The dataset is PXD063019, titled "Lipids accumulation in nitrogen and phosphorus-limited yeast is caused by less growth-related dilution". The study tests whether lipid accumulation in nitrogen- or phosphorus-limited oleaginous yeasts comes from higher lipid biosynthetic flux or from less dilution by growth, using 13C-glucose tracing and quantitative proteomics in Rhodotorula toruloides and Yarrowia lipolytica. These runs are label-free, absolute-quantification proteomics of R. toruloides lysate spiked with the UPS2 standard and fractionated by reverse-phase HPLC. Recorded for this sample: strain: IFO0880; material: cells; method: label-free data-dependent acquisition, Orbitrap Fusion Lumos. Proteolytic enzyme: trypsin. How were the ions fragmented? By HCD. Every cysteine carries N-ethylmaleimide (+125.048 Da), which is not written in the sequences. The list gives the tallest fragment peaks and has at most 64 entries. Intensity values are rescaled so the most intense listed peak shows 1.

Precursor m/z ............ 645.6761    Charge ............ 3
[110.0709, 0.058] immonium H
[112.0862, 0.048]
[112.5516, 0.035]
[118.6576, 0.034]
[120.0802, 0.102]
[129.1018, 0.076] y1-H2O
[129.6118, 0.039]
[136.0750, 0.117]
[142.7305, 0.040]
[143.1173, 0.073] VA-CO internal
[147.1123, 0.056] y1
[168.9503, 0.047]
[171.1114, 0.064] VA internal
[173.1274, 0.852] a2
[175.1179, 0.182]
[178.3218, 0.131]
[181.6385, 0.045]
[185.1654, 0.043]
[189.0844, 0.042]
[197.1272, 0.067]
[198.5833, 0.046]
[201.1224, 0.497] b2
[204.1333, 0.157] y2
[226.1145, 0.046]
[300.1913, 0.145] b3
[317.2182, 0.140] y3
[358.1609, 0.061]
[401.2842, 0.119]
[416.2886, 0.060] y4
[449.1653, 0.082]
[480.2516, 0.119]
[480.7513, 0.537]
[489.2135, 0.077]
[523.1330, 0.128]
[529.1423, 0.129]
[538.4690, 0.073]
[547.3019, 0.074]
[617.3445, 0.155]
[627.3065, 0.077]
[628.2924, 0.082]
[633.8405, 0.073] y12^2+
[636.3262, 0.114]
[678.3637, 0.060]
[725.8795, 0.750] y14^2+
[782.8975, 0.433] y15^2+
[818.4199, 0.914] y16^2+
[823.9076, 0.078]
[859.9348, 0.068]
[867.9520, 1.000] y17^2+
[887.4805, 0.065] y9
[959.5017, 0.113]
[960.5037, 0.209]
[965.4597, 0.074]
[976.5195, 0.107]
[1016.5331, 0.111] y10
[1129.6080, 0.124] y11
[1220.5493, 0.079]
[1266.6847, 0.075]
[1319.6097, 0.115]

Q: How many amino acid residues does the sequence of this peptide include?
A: Number of residues: 19.

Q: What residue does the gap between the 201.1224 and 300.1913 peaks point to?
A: The residue matching the gap of 99.0689 is valine (V), residue mass 99.0684.

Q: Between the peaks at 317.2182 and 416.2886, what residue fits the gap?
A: Subtraction gives 99.0704, which matches the residue mass of valine (V) (99.0684).

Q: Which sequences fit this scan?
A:
1. SLVANPSHLEAEDGVVLGK (near certain)

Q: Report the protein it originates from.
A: 2-oxoglutarate dehydrogenase, mitochondrial (Rt10032_c10g4322, A0A511KK61, Rhodotorula toruloides), residues 609 to 627; it is shared, with other genes numbering 3.

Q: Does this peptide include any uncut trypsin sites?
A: No, none.

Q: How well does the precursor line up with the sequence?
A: The calculated m/z equals 645.6776; accordingly, the error equals -2.3 ppm.